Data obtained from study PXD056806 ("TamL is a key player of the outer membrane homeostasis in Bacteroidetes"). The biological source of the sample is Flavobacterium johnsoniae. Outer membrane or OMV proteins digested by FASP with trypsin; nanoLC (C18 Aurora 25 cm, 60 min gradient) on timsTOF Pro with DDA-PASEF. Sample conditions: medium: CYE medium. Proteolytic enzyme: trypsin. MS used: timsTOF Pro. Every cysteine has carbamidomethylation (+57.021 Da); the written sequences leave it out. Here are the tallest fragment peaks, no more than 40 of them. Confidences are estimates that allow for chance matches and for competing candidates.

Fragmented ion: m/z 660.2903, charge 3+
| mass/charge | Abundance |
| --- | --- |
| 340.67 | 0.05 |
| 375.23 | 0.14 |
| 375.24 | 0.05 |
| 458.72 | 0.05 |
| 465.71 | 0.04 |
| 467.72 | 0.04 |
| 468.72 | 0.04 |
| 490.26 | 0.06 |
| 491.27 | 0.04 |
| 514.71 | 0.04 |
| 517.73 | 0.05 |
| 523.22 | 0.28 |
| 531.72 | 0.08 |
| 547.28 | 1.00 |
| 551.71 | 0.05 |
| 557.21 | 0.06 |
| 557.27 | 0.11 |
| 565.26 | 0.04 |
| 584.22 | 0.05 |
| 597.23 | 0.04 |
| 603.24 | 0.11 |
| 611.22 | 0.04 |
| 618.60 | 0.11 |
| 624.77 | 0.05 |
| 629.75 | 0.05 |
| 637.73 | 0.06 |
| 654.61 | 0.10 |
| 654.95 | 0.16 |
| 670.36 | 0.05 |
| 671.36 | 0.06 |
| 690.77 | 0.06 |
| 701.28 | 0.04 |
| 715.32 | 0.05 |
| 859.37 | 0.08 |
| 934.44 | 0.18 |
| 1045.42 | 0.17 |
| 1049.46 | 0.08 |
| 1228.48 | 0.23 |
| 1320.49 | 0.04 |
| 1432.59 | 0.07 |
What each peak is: y3 (375.23), y4 (490.26), y5 (547.28), y8 (934.44), y8++ (467.72), y9 (1049.46), b6 (715.32), b8++ (465.71), b9 (1045.42), b9++ (523.22), b10++ (603.24), b12 (1432.59), y8-H2O++ (458.72), precursor-NH3+++ (654.61), precursor-NH3+++ isotope (654.95)
Sequence: YVAHDETNDCNIGDTVR - highly likely
Cleavages seen: 7 of 16 | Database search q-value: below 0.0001 | Protein: Small ribosomal subunit protein uS17 (rpsQ, A0A1M5L8M4) | Location: 47-63 | Residues the ladder does not order: Y1-E6, T7-N8, N11-I12, T15-R17